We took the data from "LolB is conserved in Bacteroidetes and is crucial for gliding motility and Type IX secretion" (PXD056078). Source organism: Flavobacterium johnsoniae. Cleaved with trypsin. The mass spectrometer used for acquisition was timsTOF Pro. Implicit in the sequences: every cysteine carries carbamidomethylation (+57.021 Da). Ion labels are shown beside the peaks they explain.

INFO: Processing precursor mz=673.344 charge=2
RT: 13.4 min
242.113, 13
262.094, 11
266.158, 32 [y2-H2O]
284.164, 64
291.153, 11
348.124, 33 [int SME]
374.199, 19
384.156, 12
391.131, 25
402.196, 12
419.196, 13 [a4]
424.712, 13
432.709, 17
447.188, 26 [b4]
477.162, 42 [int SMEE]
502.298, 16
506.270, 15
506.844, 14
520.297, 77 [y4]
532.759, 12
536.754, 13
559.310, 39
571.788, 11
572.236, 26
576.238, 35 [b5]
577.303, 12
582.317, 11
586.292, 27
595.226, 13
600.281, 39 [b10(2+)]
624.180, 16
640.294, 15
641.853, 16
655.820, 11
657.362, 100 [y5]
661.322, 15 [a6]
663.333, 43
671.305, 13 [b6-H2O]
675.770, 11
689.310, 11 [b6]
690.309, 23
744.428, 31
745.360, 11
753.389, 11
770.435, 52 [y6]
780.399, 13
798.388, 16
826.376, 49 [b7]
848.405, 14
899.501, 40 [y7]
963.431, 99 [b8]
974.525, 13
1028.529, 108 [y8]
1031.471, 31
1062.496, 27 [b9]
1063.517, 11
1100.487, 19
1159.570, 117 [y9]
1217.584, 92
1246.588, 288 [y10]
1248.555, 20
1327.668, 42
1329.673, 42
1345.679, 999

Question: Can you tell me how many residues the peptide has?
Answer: It contains 11 residues.

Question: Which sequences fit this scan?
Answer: VSMEEIHHVHK (confident, 99%)

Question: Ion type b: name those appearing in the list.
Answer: b4, b5, b6, b7, b8, b9 and b10.